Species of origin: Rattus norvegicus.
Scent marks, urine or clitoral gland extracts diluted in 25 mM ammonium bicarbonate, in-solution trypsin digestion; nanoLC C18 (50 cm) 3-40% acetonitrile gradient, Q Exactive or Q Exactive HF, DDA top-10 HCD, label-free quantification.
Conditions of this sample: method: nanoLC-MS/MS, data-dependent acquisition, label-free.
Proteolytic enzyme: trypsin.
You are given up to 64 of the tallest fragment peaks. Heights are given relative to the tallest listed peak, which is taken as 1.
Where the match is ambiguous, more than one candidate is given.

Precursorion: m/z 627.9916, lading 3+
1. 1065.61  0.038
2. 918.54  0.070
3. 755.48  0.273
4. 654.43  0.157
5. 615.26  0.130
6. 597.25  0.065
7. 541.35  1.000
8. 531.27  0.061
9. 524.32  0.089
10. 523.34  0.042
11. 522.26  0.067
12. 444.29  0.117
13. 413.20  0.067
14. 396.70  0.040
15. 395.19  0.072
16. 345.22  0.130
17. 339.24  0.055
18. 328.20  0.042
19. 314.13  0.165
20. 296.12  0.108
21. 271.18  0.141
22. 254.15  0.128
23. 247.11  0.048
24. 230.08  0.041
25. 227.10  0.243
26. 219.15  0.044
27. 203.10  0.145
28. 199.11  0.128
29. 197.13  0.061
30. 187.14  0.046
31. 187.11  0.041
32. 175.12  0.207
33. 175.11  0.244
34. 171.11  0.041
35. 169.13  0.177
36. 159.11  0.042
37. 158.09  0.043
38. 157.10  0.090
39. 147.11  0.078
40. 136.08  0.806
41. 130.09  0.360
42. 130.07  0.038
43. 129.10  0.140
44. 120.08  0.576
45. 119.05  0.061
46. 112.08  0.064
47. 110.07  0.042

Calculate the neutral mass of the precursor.
The m/z less the proton mass (1.00728), all multiplied by 3, is 1880.953 Da.

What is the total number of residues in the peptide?
17 amino acid residues.

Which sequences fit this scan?
TTPESVSDFYTLPVGIR
Confidence in the match: confident

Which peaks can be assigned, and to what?
imm F 120.08
internal VG-CO 129.10
imm Y 136.08
internal VG 157.10
y1-NH3 158.09
internal SV-CO 159.11
internal PV-CO 169.13
internal GI 171.11
a2 175.11
y1 175.12
internal SV 187.11
internal PV 197.13
internal TP 199.11
b2 203.10
internal PE 227.10
internal PVG 254.15
y5^2+ 271.18
internal PES-H2O 296.12
internal PES 314.13
y3-NH3 328.20
y3 345.22
internal PESV 413.20
y4 444.29
y5-NH3 524.32
y5 541.35
internal PESVSD 615.26
y6 654.43
y7 755.48
y8 918.54
y9 1065.61

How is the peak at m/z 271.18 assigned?
At m/z 271.18 the ion is y5^2+, which denotes the last 5 residues (PVGIR), charge 2+.

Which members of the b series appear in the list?
b2.